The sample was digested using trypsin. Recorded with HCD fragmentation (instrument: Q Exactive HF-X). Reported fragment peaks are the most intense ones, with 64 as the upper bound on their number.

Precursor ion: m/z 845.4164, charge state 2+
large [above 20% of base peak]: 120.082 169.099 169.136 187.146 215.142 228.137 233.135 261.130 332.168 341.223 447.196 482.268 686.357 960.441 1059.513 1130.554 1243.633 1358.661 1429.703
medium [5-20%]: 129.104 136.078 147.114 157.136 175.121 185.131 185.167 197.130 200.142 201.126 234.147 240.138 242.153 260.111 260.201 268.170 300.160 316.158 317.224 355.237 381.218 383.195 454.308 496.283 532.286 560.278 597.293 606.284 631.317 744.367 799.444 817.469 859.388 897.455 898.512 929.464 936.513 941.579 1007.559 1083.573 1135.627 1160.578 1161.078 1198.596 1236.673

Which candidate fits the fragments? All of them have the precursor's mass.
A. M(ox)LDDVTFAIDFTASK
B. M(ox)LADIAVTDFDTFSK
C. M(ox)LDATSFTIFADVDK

Candidate B, M(ox)LADIAVTDFDTFSK. Matched ions (b and y): 4 for A, 18 for B and 5 for C.

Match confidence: 99%
Peak labels: immonium F = 120.08, y1-H2O = 129.10, y1 = 147.11, internal LA-CO = 157.14, internal LA = 185.13, b2-CH4SO = 197.13, internal VT = 201.13, a2 = 233.14, y2 = 234.15, b2 = 261.13, b3-CH4SO = 268.17, internal LAD = 300.16, b3 = 332.17, y3 = 381.22, b4-CH4SO = 383.20, b4 = 447.20, y4 = 482.27, b5-CH4SO = 496.28, a5 = 532.29, b5 = 560.28, y5 = 597.29, b6 = 631.32, y6 = 744.37, y7 = 859.39, y8 = 960.44, y9 = 1059.51, y10 = 1130.55, y11 = 1243.63, y12 = 1358.66, y13 = 1429.70
Looks chimeric with: NILLTGAASGIGFSQLK [z=2] - b2 = 228.14, y2 = 260.20, b3 = 341.22, b4 = 454.31, b10 = 898.51, y10 = 1007.56, y12 = 1135.63, y13 = 1236.67